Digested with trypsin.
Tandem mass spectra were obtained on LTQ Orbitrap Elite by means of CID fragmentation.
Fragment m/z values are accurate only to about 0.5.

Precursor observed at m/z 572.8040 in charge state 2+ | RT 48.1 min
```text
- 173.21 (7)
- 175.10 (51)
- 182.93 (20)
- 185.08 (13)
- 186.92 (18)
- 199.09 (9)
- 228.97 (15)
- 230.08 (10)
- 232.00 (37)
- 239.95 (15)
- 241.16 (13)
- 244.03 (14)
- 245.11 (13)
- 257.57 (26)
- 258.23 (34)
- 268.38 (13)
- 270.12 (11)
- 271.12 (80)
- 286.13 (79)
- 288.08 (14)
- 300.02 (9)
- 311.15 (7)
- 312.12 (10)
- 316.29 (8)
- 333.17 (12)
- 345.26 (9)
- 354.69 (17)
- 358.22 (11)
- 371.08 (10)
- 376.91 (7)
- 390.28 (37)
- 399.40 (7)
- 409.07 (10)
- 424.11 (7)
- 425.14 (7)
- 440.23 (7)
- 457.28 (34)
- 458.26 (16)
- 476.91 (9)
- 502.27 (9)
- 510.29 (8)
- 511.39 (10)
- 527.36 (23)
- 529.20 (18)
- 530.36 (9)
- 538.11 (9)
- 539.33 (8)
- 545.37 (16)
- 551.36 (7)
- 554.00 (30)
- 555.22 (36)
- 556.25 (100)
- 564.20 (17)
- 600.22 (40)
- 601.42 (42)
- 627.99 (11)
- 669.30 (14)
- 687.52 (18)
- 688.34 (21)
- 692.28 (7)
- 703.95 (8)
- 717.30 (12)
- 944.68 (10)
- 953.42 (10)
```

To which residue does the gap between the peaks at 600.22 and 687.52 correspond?
The spacing of 87.30 matches serine (S), whose residue mass is 87.03.

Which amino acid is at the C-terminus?
The residue is arginine (R).

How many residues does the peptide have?
Residues: 11.

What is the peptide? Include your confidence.
LSEQSPLGTGR (0.99)

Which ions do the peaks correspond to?
175.10 y1, 232.00 y2, 333.17 y3, 390.28 y4, 600.22 y6, 687.52 y7, 944.68 y9, 545.37 b5, 316.29 y3-NH3, 399.40 y8-H2O²⁺, 312.12 b3-H2O, 440.23 b4-H2O, 527.36 b5-H2O, 953.42 b10-NH3, 173.21 a2

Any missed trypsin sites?
None.

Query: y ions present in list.
y1, y2, y3, y4, y6, y7 and y9.

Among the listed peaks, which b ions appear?
b5.